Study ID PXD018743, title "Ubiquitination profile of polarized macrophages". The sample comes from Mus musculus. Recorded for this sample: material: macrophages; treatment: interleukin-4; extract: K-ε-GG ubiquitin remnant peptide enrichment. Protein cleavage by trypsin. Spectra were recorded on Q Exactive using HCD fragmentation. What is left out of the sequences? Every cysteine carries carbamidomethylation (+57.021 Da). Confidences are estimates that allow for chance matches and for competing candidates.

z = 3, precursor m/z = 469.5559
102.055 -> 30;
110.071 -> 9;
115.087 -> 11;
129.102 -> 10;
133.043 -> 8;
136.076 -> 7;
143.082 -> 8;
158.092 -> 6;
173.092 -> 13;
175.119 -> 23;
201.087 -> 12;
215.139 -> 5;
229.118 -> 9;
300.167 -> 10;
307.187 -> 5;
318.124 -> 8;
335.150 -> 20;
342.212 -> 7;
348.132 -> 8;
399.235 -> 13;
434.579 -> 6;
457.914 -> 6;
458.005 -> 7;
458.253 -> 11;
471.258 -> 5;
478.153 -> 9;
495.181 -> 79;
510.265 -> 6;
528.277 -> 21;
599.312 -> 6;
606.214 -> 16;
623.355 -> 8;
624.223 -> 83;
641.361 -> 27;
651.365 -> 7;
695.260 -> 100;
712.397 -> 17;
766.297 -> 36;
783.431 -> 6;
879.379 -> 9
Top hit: GK(gg)VELAAECCR (very strong, 99%)
Modifications: a diglycine remnant of ubiquitin on K2
Mass error: +1.2 ppm
Backbone bonds with an ion: 9 of 10
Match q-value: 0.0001
Protein: Rho guanine nucleotide exchange factor 1 (Arhgef1, Q61210)
Location: 585-595
Ion assignments:
102.055 -> 30 E immonium;
110.071 -> 9 unknown;
115.087 -> 11 int. AA-CO;
129.102 -> 10 unknown;
133.043 -> 8 C(cam) immonium;
136.076 -> 7 unknown;
143.082 -> 8 int. AA;
158.092 -> 6 y1-NH3;
173.092 -> 13 int. AE-CO;
175.119 -> 23 y1;
201.087 -> 12 int. AE;
215.139 -> 5 unknown;
229.118 -> 9 int. VE;
300.167 -> 10 b2;
307.187 -> 5 unknown;
318.124 -> 8 y2-NH3;
335.150 -> 20 y2;
342.212 -> 7 int. K(gg)V;
348.132 -> 8 y5(2+);
399.235 -> 13 b3;
434.579 -> 6 unknown;
457.914 -> 6 unknown;
458.005 -> 7 unknown;
458.253 -> 11 unknown;
471.258 -> 5 int. K(gg)VE;
478.153 -> 9 y3-NH3;
495.181 -> 79 y3;
510.265 -> 6 b4-H2O;
528.277 -> 21 b4;
599.312 -> 6 unknown;
606.214 -> 16 y4-H2O;
623.355 -> 8 b5-H2O;
624.223 -> 83 y4;
641.361 -> 27 b5;
651.365 -> 7 unknown;
695.260 -> 100 y5;
712.397 -> 17 b6;
766.297 -> 36 y6;
783.431 -> 6 b7;
879.379 -> 9 y7